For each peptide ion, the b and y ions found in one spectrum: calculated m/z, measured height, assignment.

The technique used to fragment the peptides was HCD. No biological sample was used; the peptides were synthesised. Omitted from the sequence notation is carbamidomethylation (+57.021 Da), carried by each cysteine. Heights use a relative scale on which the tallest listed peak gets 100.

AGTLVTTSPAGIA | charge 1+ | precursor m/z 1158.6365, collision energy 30
230.1135 4 b3
343.1976 11 b4
428.2504 100 y5
515.2824 29 y6
543.3137 5 b6
616.3301 4 y7
644.3614 5 b7
717.3777 6 y8
731.3934 8 b8
899.4833 4 b10
956.5048 6 b11
1030.5779 7 y11
1069.5887 5 b12

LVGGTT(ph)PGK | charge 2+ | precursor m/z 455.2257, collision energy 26
147.1128 4 y1
213.1598 24 b2
270.1812 1 b3
301.1870 18 y3
398.6837 4 y8²⁺
583.2487 1 y5
640.2702 4 y6
697.2916 100 y7
796.3600 14 y8

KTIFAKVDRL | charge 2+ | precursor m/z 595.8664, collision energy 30
230.1499 14 b2
288.2030 20 y2
315.7003 4 y5²⁺
343.2340 15 b3
403.2299 12 y3
424.7531 25 y7²⁺
481.2951 52 y8²⁺
490.3024 6 b4
502.2984 22 y4
530.3191 16 b9²⁺
531.8190 58 y9²⁺
561.3395 8 b5
630.3933 36 y5
689.4344 5 b6
701.4304 53 y6
848.4988 100 y7
903.5298 7 b8
961.5829 53 y8
1062.6306 49 y9

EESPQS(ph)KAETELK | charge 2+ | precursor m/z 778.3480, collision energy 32
147.1128 84 y1
259.0925 23 b2
260.1969 100 y2
490.2871 35 y4
605.7894 70 y10²⁺
619.3297 21 y5
649.3054 59 y11²⁺
690.3668 30 y6

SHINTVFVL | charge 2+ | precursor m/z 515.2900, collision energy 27
132.1019 29 y1
225.0982 4 b2
231.1703 27 y2
326.6743 12 b6²⁺
338.1823 7 b3
378.2387 3 y3
400.2085 6 b7²⁺
452.2252 4 b4
553.2729 17 b5
652.3413 54 b6
799.4097 100 b7
898.4781 22 b8